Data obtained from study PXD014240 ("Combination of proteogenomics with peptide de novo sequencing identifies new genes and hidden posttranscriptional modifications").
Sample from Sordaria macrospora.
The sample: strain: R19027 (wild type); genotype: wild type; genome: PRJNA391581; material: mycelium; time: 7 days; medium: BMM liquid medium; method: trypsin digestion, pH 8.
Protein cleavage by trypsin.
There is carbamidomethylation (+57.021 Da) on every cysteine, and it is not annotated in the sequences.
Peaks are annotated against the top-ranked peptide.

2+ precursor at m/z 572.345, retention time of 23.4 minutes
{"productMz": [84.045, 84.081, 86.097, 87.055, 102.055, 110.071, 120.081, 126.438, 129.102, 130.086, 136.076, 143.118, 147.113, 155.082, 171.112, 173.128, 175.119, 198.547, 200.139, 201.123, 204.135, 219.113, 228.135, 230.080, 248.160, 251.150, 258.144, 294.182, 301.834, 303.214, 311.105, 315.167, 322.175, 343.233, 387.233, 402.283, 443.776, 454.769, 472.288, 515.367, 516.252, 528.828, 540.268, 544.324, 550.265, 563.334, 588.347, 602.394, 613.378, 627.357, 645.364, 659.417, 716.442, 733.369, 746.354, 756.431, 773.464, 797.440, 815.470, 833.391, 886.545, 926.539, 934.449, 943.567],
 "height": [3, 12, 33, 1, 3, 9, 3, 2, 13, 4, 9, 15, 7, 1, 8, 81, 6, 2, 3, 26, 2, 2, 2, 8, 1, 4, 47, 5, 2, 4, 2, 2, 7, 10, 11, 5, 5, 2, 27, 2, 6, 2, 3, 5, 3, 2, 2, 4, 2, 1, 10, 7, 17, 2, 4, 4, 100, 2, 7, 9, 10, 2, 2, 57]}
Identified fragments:
84.081 → immonium K-17
86.097 → immonium L/I
129.102 → y1-18
130.086 → y1-17
143.118 → IG-28 internal
147.113 → y1
171.112 → IG internal
173.128 → a2
201.123 → b2
228.135 → GLG internal
258.144 → b3
303.214 → y2
315.167 → GGSI internal
387.233 → y8^2+
402.283 → y3
443.776 → y9^2+
472.288 → y10^2+
515.367 → y4
528.828 → y11^2+
563.334 → precursor-18^2+
602.394 → y5
659.417 → y6
716.442 → y7
756.431 → y8-17
773.464 → y8
886.545 → y9
926.539 → y10-17
943.567 → y10
Top candidate: SIGLGGGSIVRK (confidence 99%)
Modified residues: none
Elemental formula: C49H90N16O15
Theoretical neutral mass: 1142.6772 Da
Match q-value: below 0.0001
Species: Sordaria macrospora